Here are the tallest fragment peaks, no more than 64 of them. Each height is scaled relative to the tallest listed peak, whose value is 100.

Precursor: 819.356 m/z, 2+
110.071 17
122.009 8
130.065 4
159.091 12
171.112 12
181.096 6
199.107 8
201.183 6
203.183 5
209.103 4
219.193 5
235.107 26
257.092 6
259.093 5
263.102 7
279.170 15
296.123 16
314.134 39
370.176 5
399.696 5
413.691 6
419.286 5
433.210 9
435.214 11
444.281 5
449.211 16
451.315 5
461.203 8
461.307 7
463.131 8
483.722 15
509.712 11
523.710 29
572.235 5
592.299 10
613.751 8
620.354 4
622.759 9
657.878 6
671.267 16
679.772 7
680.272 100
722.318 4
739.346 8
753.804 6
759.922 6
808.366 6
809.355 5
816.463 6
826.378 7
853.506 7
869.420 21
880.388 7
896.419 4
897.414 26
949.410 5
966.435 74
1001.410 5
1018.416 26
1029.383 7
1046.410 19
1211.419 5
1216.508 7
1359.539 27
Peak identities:
  279.170 y2
  592.299 y5
  461.307 b1
  739.346 b3
  826.378 b4
  897.414 b5
  449.211 b5^2
  1046.410 b6
  523.710 b6^2
  572.235 b7^2
  622.759 b8^2
  1359.539 b9
  680.272 b9^2
  753.804 b10^2
  722.318 b3-NH3
  808.366 b4-H2O
  809.355 b4-NH3
  880.388 b5-NH3
  1029.383 b6-NH3
  613.751 b8-H2O^2
  671.267 b9-H2O^2
  869.420 a5
  1018.416 a6
  171.112 internal-PT-CO
  181.096 internal-PT-H2O
  199.107 internal-PT
  235.107 internal-DF-CO
  263.102 internal-DF
  296.123 internal-PTD-H2O
  314.134 internal-PTD
  461.203 internal-PTDF
  463.131 internal-C(+45.99)PTD
Top hit: (+304.21)-RC(+45.99)ESAC(+45.99)PTDFL (firm)
Modified residues: an iTRAQ 8-plex tag on the N-terminus, methylthio (MMTS) blocking on C2 and methylthio (MMTS) blocking on C6 | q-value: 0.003 | Observed mass: 1636.697 Da | Residues the ladder does not order: C2-E3

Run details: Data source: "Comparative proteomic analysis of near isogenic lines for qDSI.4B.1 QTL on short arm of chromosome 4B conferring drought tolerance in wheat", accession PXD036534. The sample material stems from Triticum aestivum. Recorded for this sample: strain: near-isogenic line pair qDSI.4B.1-8; material: flag leaf; time: 7 days after anthesis; fraction: 8. Digestion protease: trypsin. MS/MS acquired on Q Exactive HF.